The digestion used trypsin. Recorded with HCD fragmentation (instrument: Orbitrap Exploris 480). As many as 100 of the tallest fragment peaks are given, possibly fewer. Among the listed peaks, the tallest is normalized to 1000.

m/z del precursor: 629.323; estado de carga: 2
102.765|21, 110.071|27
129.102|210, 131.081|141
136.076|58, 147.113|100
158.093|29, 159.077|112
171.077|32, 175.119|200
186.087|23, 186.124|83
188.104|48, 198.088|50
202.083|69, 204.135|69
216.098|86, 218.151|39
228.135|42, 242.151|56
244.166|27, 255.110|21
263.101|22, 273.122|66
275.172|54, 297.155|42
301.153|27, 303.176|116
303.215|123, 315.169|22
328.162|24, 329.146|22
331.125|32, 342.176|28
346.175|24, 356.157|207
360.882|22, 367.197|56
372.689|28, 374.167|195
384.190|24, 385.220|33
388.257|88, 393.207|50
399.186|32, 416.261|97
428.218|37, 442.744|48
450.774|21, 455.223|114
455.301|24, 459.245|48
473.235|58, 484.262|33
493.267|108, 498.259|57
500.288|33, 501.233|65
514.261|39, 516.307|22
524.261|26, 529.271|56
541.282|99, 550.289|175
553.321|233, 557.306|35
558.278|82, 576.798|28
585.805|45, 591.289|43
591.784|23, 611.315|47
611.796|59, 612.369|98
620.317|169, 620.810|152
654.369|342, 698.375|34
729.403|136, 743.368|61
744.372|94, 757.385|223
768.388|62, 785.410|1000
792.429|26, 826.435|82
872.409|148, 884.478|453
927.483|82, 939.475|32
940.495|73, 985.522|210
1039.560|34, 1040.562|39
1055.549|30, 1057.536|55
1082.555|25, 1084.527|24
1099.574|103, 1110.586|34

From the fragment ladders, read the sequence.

With a charge of 2+, the precursor at m/z 629.323 amounts to 1256.631 Da as a neutral molecule.

y ladder as read from the C-terminus, with water plus a proton (19.018) as the base:
y1 175.119: +156.101 = R
y2 303.176: +128.057 = Q
y3 416.261: +113.085 = L/I
y4 553.321: +137.060 = H
y5 654.369: +101.048 = T
y6 785.410: +131.041 = M
y7 884.478: +99.068 = V
y8 985.522: +101.044 = T
y9 1099.574: +114.052 = N
Final y -> MH+: 158.06 = a gap (could be A + S, or G + T, in either order)

Start at 1.007 (a proton) and follow the b series from the N-terminus:
b2 159.077: +158.070 = a gap (could be A + S, or G + T, in either order)
b3 273.122: +114.045 = N
b4 374.167: +101.045 = T
b5 473.235: +99.068 = V

Sequence with mass gaps: [158.070 Da]NTVMTHLQR. Each L may be isoleucine.

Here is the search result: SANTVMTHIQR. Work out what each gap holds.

Gap 158.070 -> SA (158.069)
The peptide's calculated mass is 1256.630 Da.

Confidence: firm, 99%
Ions assigned:
* 110.071 = H immonium
* 131.081 = a2
* 158.093 = y1-NH3
* 159.077 = b2
* 175.119 = y1
* 186.087 = AN internal
* 188.104 = NT-CO internal
* 198.088 = NT-H2O internal
* 216.098 = NT internal
* 242.151 = IQ internal
* 255.110 = b3-H2O
* 273.122 = b3
* 297.155 = NTV-H2O internal
* 303.176 = y2
* 315.169 = NTV internal
* 346.175 = a4
* 356.157 = b4-H2O
* 374.167 = b4
* 393.207 = y6++
* 416.261 = y3
* 442.744 = y7++
* 455.223 = b5-H2O
* 473.235 = b5
* 484.262 = y8-H2O++
* 493.267 = y8++
* 541.282 = y9-H2O++
* 550.289 = y9++
* 553.321 = y4
* 576.798 = y10-H2O++
* 585.805 = y10++
* 620.317 = p-H2O++
* 620.810 = p-NH3++
* 654.369 = y5
* 768.388 = y6-NH3
* 785.410 = y6
* 884.478 = y7
* 985.522 = y8
* 1099.574 = y9